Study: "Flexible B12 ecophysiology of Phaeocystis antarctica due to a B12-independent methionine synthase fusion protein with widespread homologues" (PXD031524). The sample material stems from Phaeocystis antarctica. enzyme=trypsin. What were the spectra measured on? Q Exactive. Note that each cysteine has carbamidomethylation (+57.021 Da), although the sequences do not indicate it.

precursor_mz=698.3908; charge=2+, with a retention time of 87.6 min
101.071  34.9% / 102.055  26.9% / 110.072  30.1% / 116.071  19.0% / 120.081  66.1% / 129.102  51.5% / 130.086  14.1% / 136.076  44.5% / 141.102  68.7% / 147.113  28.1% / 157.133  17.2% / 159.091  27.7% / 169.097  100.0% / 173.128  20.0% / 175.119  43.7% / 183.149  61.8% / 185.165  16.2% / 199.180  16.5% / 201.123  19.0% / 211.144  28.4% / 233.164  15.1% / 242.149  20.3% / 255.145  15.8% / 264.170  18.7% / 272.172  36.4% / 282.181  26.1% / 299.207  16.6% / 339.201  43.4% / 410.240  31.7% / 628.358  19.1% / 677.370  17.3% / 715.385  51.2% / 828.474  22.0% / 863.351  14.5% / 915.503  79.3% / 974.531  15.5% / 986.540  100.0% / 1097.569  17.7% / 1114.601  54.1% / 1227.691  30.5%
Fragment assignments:
ion	m/z
y1 +R	175.119
y2 +P	272.172
y5 +GLW	628.358
y6 +S	715.385
y7 +L	828.474
y8 +S	915.503
y9 +A	986.540
y10 +Q	1114.601
y11 +L	1227.691
b2 +AP	169.097
b3 +L	282.181
b4 +Q	410.240
y2-17	255.145
y10-17	1097.569
b3-18	264.170
a2	141.102
int SL-28	173.128
int PL-28	183.149
int SL	201.123
int PL	211.144
int LQ	242.149
int PLQ	339.201
Q immonium	101.071
W immonium	159.091
Best candidate: APLQASLSGLWPR (confidence 0.99)
Mods: none
Elemental formula: C64H102N18O17
Bond coverage: 9 of 12
Neutral mass: 1394.767 Da
Residues the ladder does not order: A1-P2, G9-W11